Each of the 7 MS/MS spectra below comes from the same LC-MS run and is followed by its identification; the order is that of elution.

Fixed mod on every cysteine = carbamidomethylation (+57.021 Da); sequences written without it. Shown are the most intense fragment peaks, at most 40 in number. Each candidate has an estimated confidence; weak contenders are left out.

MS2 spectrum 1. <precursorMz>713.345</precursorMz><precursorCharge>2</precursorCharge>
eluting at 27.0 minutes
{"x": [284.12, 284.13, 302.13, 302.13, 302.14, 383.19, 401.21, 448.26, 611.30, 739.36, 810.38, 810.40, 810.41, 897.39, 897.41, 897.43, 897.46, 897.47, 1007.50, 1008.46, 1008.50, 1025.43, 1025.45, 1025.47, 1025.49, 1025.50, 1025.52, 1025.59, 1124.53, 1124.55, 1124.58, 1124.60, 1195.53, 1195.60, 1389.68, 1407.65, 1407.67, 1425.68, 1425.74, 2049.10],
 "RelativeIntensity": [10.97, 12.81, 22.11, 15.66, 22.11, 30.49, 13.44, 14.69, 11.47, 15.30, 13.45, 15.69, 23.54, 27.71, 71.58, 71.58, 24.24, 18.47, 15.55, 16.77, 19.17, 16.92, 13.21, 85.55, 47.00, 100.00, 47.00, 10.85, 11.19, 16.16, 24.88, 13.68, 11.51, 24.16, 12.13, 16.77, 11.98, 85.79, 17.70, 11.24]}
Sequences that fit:
1) ETAVQSAQYATEK 99%
Calculated mass: 1424.6783 Da
Bonds covered: 7 of 12
Ion assignments: 611.30 = y5, 739.36 = y6 +Q, 810.40 = y7 +A, 897.43 = y8 +S, 1025.49 = y9 +Q, 1124.55 = y10 +V, 1195.60 = y11 +A, 302.13 = b3 +ETA, 401.21 = b4 +V, 1007.50 = y9-H2O, 1008.46 = y9-NH3, 284.13 = b3-H2O, 383.19 = b4-H2O, 1425.68 = precursor, 302.14 = int. ATE, 1008.50 = y9-H2O M+1

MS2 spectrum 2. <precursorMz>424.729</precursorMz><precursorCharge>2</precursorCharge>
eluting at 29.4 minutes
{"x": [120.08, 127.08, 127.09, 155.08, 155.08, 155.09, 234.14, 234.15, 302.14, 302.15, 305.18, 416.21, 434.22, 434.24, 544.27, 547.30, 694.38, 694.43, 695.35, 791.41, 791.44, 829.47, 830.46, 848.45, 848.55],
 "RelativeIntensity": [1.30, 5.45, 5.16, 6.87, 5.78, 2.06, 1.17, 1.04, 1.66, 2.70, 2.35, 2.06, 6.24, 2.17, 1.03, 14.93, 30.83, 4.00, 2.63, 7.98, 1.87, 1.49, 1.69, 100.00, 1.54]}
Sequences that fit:
1) GPFLEASK 99%
Calculated mass: 847.4440 Da
Bonds covered: 6 of 7
Organism: Gossypium hirsutum
Ion assignments: 234.14 = y2 +SK, 305.18 = y3 +A, 434.22 = y4 +E, 547.30 = y5 +L, 694.38 = y6 +F, 791.44 = y7 +P, 155.08 = b2 +GP, 302.15 = b3 +F, 544.27 = b5 +LE, 127.08 = a2, 416.21 = precursor-NH3++, 120.08 = F immonium

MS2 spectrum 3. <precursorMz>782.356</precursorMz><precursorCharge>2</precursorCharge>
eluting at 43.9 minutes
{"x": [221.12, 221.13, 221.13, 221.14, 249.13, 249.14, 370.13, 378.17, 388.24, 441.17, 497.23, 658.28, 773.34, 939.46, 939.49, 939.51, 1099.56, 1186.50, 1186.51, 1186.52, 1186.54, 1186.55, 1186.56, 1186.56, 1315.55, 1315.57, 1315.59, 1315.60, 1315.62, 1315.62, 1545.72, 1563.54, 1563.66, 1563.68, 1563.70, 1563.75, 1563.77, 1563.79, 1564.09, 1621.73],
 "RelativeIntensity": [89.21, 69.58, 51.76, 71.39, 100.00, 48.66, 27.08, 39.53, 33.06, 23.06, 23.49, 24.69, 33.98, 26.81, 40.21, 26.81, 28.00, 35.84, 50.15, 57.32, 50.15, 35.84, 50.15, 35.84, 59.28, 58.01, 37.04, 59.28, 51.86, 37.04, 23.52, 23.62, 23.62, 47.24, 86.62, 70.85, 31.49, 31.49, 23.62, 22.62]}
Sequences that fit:
1) TFESCSTDTFQIK 90%
Calculated mass: 1562.6923 Da
Bonds covered: 3 of 12
Ion assignments: 939.49 = y8, 1186.54 = y10 +SC, 1315.59 = y11 +E, 658.28 = y11++, 249.13 = b2 +TF, 378.17 = b3 +E, 221.13 = a2, 773.34 = precursor-H2O++, 1563.70 = precursor

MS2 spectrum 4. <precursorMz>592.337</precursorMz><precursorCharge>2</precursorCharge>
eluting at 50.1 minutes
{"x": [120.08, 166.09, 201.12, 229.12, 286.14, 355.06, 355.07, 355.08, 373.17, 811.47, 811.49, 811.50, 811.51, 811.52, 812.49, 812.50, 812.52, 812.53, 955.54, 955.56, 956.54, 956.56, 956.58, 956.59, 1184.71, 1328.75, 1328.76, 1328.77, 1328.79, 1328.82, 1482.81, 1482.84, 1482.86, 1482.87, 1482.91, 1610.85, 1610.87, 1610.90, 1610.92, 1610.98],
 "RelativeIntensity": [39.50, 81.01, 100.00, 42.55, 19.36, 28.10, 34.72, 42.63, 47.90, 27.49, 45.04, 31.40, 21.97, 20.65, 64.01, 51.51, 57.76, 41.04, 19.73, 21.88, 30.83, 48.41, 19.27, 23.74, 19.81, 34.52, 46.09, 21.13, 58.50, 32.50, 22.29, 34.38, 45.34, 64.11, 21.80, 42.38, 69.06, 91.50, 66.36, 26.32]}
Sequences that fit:
1) DLGSPDVIVIR 90%
Calculated mass: 1182.6608 Da
Bonds covered: 3 of 10
Ion assignments: 811.50 = y7, 955.56 = y9 +GS, 229.12 = b2 +DL, 286.14 = b3 +G, 373.17 = b4 +S, 201.12 = a2

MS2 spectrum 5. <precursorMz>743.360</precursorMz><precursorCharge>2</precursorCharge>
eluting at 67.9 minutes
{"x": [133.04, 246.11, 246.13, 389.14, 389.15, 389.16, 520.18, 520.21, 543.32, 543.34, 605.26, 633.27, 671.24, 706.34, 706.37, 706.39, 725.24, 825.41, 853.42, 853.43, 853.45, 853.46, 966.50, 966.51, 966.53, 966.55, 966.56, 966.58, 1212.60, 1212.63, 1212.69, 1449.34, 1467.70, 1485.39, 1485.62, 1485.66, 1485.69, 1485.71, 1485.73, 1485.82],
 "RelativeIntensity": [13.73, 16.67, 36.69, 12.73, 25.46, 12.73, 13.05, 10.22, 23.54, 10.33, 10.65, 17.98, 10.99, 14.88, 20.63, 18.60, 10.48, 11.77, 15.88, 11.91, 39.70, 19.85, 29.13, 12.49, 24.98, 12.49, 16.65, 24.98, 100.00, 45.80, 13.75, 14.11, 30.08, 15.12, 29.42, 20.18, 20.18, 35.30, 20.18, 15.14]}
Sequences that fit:
1) CLDMLFYGPLEK 99%
Calculated mass: 1484.7044 Da
Bonds covered: 6 of 11
Ion assignments: 543.32 = y5, 706.37 = y6 +Y, 853.45 = y7 +F, 966.53 = y8 +L, 1212.60 = y10 +DM, 389.15 = b3 +CLD, 633.27 = b5 +ML, 133.04 = a1, 246.13 = a2, 1485.71 = precursor

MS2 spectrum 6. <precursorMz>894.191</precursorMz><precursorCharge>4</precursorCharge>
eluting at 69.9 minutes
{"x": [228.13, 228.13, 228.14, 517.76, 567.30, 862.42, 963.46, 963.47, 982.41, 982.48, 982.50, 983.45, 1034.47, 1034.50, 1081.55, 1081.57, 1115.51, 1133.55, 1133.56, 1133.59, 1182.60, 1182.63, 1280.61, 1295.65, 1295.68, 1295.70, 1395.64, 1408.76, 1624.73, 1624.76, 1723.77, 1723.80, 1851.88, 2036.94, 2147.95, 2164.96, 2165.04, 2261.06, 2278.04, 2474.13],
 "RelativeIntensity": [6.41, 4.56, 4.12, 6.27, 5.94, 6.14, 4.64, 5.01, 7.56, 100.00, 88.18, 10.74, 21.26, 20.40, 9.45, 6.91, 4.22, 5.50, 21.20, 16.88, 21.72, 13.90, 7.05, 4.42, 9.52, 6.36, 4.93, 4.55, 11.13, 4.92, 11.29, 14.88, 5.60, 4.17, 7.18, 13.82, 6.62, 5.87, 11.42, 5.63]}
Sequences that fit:
1) VQVVNHNGDAVFDDNVEQGQLLTVPQNFAFMK 90%
Calculated mass: 3572.7358 Da
Bonds covered: 12 of 31
Ion assignments: 982.48 = y8, 1081.55 = y9 +V, 1182.60 = y10 +T, 1295.68 = y11 +L, 1408.76 = y12 +L, 228.13 = b2 +VQ, 963.47 = b9, 1034.50 = b10 +A, 517.76 = b10++, 1133.56 = b11 +V, 567.30 = b11++, 1395.64 = b13 +FD, 1624.73 = b15 +DN, 1723.80 = b16 +V, 2147.95 = b20-H2O, 2261.06 = b21-H2O

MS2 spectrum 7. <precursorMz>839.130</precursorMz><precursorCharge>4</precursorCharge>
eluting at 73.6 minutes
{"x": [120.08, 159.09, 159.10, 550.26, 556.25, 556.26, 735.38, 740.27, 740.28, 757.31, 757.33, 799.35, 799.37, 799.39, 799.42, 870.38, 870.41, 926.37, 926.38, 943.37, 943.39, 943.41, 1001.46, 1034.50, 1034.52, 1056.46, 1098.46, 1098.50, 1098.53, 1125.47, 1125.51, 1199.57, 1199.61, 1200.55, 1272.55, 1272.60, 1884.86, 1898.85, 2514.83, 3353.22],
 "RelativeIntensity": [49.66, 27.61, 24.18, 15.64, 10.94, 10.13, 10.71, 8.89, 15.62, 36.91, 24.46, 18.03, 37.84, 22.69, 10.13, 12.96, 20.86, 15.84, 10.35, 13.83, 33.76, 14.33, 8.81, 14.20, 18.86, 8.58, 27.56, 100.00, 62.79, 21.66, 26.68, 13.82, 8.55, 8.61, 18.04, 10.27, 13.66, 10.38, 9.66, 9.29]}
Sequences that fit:
1) QAGNEGAEWISFFTNSEATNTPMAGSVSFM[+15.9949]R 90%
Calculated mass: 3352.4765 Da
Bonds covered: 9 of 30
Ion assignments: 556.26 = y4, 799.37 = y7 +GSV, 870.41 = y8 +A, 1001.46 = y9 +M, 1098.50 = y10 +P, 1199.57 = y11 +T, 757.31 = b8, 943.39 = b9 +W, 1056.46 = b10 +I, 735.38 = y7-CH4SO, 799.35 = y15-NH3++, 1898.85 = y18-H2O, 740.28 = b8-NH3, 926.37 = b9-NH3, 1125.51 = b11-H2O, 1272.55 = b12-H2O, 120.08 = F immonium, 159.09 = W immonium

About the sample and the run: Species sampled: Gossypium hirsutum. Experimental condition: material: cottonseed meal protein isolate; treatment: gossypol removal (phosphoric acid in ethanol). Protease: trypsin. Measurements were performed with TripleTOF 6600 as the instrument.